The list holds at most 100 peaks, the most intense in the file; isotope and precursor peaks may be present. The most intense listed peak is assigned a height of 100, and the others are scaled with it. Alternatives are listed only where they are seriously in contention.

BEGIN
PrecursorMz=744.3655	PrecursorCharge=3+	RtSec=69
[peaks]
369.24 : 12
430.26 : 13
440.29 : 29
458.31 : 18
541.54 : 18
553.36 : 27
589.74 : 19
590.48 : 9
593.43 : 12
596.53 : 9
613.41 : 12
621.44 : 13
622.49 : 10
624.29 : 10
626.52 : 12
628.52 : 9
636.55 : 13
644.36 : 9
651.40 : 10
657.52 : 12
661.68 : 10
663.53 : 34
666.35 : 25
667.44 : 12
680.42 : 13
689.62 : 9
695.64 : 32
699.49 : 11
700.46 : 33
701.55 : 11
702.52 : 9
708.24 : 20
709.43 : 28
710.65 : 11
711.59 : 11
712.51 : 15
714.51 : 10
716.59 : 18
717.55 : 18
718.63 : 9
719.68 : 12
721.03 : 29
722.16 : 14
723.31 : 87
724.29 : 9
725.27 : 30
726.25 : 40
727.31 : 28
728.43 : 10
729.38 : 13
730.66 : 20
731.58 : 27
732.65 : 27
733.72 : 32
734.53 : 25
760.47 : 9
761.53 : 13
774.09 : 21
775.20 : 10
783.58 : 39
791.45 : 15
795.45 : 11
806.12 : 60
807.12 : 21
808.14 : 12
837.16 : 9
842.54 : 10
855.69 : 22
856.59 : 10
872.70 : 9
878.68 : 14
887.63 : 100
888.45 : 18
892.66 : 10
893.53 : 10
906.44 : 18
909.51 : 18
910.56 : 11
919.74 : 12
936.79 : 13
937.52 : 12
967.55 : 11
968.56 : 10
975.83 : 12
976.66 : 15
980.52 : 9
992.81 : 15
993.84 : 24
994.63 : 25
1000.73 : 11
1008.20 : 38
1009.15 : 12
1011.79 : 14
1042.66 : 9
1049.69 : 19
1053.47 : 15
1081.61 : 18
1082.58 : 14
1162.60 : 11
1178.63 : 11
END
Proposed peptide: FPNVYGIDM[Oxidation]PTANELIAHGR (prob. 0.99)
Calculated monoisotopic mass: 2230.0841 Da; Precursor mass error: -4.2 ppm; Matched intensity: 34%; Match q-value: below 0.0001
What each peak is: y16++ = 887.63, y15++ = 806.12, b14++ = 783.58, y12++ = 663.53, y19+++ = 695.64, y13++ = 721.03, y4 = 440.29, y5 = 553.36, y6 = 666.35, y10 = 1081.61, b8 = 906.44, y8 = 909.51, y10++ = 541.54, b4 = 458.31, b7 = 791.45, b9 = 1053.47, y10 M+1 = 1082.58, b5 = 621.44, y3 = 369.24, y6 M+1 = 667.44, b11++ = 626.52, y7 = 795.45, b18++ = 1000.73, y8 M+1 = 910.56, y11 = 1178.63, y9 = 980.52, y19++ = 1042.66

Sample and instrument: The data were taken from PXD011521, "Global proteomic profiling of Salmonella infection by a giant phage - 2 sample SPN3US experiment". Proteins were cut into peptides with trypsin. Spectrometer: LTQ Orbitrap Velos. The fragment scans are low resolution (about ±0.5 m/z).